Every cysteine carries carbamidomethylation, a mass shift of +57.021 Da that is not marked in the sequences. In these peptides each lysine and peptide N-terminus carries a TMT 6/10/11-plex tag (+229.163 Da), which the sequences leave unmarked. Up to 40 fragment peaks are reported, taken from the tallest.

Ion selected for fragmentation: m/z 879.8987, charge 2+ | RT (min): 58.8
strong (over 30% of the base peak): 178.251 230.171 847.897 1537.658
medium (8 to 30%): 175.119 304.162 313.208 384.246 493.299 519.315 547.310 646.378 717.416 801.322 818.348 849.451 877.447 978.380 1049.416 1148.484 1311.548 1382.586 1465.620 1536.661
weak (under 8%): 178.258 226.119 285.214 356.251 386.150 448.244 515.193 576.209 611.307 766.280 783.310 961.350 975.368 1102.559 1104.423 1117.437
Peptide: M(ox)AYVACPQCEER (secure)
Elemental formula: C69[13C]4H116N19[15N]O24S3
Monoisotopic mass: 1757.7738 Da
Precursor mass error: +5.1 ppm
Protein match: Iron-sulfur cluster carrier protein (Dhaf_3049, B8G011)
Residues: 207-218
Species: Desulfitobacterium hafniense
Neutral mass: 1757.783 Da
Ion assignments:
* 175.119 = y1
* 230.171 = cleaved tag
* 304.162 = y2
* 384.246 = b2-CH4SO
* 386.150 = int. CPQ
* 448.244 = b2
* 515.193 = int. PQCE
* 547.310 = b3-CH4SO
* 576.209 = y4-NH3
* 611.307 = b3
* 646.378 = b4-CH4SO
* 717.416 = b5-CH4SO
* 801.322 = y6-NH3
* 818.348 = y6
* 847.897 = parent-CH4SO²⁺
* 877.447 = b6-CH4SO
* 961.350 = y7-NH3
* 978.380 = y7
* 1049.416 = y8
* 1102.559 = b8-CH4SO
* 1148.484 = y9
* 1311.548 = y10
* 1382.586 = y11

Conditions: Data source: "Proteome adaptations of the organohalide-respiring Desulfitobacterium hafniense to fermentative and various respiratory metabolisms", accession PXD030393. Organism(s): Desulfitobacterium hafniense DCB-2. Sample conditions: strain: DCB-2; material: cells; extract: OFF-Gel peptide fraction; fraction: 02. The digestion used trypsin. Instrument used: Orbitrap Fusion Lumos. Fragmentation used: HCD.